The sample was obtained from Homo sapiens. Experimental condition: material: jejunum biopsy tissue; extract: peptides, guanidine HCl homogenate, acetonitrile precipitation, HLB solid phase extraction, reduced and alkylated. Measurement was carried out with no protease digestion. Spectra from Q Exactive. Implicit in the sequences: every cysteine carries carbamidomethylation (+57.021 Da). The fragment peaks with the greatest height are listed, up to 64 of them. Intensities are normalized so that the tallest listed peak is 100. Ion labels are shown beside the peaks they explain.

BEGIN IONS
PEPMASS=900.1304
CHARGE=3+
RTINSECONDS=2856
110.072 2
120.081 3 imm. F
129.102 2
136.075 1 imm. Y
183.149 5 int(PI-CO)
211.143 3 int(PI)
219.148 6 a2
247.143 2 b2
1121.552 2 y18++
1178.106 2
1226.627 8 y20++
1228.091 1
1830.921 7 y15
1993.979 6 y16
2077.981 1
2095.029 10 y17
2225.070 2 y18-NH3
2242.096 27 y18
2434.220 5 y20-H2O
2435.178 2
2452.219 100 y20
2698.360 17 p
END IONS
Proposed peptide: FVPIFTYGELQRMQEKERNKGQ
ID confidence: strong
Also possible: none
PTMs: none | Precursor mass error: -0.1 ppm | Intensity explained: 95% | Bonds covered: 5 of 21 | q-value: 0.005 | Order taken from the database: F1-V2, P3-I4, G8-Q22